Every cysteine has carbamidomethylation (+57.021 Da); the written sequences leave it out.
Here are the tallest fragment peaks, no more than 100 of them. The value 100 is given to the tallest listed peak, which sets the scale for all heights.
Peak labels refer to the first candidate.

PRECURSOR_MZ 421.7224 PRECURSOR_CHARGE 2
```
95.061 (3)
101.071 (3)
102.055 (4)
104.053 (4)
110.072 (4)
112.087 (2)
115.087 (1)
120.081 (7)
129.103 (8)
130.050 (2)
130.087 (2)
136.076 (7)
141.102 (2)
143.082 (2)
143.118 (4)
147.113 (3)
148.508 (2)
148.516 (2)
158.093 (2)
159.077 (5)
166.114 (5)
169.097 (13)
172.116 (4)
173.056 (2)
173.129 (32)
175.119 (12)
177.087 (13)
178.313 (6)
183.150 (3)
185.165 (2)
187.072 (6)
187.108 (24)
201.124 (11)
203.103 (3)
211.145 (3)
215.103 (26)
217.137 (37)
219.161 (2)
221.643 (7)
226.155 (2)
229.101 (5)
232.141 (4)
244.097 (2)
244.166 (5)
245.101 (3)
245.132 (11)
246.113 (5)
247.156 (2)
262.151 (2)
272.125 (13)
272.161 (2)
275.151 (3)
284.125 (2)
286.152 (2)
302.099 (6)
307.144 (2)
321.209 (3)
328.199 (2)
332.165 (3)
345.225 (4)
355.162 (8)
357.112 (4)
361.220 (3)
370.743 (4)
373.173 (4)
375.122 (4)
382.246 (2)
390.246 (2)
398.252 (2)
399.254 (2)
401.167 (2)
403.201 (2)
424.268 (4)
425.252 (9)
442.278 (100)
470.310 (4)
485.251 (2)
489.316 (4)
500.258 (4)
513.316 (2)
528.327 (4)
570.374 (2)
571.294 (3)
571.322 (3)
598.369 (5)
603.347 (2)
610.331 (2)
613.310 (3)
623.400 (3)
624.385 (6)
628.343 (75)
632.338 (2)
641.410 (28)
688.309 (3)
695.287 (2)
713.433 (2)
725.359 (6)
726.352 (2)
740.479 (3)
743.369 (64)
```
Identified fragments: 175.119: y1 +R, 232.141: y2 +G, 345.225: y3 +L, 442.278: y4 +P, 221.643: y4^2+, 571.322: y5 +E, 628.343: y6 +G, 743.369: y7 +D, 215.103: b2 +VD, 272.125: b3 +G, 401.167: b4 +E, 158.093: y1-17, 328.199: y3-17, 424.268: y4-18, 425.252: y4-17, 610.331: y6-18, 725.359: y7-18, 187.108: a2, 373.173: a4, 159.077: internal GE-28, 173.056: internal DG, 183.150: internal PL-28, 187.072: internal GE, 211.145: internal PL, 284.125: internal GEP, 302.099: internal DGE, 102.055: imm E, 112.087: imm R-17
Peptide matches: {"VDGEPLGR": "99%"}
Mods: none | Precursor mass error: +1.0 ppm | Matched intensity: 53% | Bond coverage: 7 of 7 | Organism: Homo sapiens | Measured neutral mass: 841.430 Da | Peptide ends: one end was not made by the enzyme | Residues whose order the peaks leave open: none

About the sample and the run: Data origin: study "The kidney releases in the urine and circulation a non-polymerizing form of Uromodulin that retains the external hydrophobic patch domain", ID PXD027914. The sample was prepared from Homo sapiens. The sample: method: Orbitrap Fusion Lumos, trypsin digest, EThcD. The peptides result from digestion with trypsin. How were the ions fragmented? By HCD.